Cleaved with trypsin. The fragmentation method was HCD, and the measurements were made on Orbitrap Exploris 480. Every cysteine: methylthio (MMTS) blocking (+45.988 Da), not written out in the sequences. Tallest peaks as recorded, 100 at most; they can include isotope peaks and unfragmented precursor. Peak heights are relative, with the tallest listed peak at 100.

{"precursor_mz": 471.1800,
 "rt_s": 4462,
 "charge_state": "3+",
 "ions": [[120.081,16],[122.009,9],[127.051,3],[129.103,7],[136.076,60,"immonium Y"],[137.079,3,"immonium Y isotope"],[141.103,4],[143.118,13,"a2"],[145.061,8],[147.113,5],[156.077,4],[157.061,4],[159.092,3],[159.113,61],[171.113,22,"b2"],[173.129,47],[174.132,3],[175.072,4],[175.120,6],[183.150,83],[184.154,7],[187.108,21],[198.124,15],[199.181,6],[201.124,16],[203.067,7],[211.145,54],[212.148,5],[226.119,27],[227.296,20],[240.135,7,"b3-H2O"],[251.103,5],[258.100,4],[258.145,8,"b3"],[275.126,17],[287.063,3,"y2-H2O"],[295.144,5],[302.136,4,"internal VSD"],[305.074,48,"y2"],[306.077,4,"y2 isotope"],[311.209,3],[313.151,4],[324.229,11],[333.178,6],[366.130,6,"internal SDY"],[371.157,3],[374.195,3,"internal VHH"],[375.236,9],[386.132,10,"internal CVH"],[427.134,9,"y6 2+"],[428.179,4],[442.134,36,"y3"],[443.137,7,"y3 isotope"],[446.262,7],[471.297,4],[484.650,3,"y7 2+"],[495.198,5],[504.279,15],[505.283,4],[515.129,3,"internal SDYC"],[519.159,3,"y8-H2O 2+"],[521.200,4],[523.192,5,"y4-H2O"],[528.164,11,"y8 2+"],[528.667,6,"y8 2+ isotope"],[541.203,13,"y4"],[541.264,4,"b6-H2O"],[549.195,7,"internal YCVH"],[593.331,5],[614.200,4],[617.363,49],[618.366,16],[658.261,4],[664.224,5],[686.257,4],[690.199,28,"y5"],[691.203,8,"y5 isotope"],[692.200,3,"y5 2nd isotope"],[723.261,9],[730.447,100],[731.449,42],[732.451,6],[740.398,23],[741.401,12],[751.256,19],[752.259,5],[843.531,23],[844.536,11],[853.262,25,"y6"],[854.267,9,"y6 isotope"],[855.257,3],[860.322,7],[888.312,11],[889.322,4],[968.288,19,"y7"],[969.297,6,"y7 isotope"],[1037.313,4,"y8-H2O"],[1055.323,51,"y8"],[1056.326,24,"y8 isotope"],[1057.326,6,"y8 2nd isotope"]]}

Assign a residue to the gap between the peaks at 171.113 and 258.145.
The interval measures 87.032 and matches serine (S), residue mass 87.032.

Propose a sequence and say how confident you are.
LGSVSDYCVHHC (firm)

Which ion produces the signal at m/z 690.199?
Assignment for m/z 690.199: y5, i.e. the last 5 residues (CVHHC), charge 1+.

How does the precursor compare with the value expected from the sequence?
The expected m/z is 471.1802, making the error -0.5 ppm.

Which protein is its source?
Universal stress protein PHOS32 (PHOS32, Q8VYN9), residues 184 to 195 (not unique: other genes encoding it, 3).